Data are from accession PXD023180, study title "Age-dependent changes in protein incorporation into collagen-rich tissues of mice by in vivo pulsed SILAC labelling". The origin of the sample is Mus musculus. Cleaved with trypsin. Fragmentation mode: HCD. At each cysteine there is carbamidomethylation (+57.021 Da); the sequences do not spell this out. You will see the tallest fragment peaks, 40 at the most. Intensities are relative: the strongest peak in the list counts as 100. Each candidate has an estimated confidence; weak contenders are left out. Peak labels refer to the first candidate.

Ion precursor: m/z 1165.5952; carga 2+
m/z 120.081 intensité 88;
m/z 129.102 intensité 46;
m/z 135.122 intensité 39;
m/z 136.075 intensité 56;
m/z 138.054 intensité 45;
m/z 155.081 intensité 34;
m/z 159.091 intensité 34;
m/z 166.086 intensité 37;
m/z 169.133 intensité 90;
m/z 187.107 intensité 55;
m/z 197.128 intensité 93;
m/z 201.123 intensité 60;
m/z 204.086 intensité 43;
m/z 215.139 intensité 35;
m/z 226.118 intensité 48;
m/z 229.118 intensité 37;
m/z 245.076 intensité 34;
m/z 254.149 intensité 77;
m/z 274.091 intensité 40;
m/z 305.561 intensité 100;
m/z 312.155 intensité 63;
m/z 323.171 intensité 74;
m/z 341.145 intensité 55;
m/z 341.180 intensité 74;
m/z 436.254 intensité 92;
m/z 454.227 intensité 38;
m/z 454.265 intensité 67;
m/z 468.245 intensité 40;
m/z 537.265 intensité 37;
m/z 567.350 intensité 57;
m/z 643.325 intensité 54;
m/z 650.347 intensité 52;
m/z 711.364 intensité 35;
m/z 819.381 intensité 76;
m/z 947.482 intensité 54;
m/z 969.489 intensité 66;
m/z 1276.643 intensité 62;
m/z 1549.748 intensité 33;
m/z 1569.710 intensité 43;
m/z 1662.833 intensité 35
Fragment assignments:
120.081: imm. F
166.086: y1
187.107: a2
254.149: int PVG
312.155: b3
341.145: int PQD
341.180: int PVGS
454.227: int PQDI
454.265: int VEKP
468.245: b5
537.265: b6-H2O
567.350: int PVGSII
650.347: b7-H2O
819.381: y7
947.482: y8
1276.643: y11
1549.748: y13
1662.833: y14
Likeliest peptide: DVPVGSIICITVEKPQDIEAF 0.90
PTMs: only the fixed ones | Molecular formula: C104H168N24O34S | Error: -5.0 ppm | Matched intensity: 45% | Backbone bonds with an ion: 8 of 20 | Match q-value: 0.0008 | Protein match: Dihydrolipoyllysine-residue acetyltransferase component of pyruvate dehydrogenase complex, mitochondrial (Dlat, Q8BMF4) | Residues: 155-175 | Precursor neutral mass: 2329.176 Da | Termini: one end was not made by the enzyme | Stretches of unproven order: D1-P3, V4-G5, S6-I7, C9-I10, T11-E13, P15-A20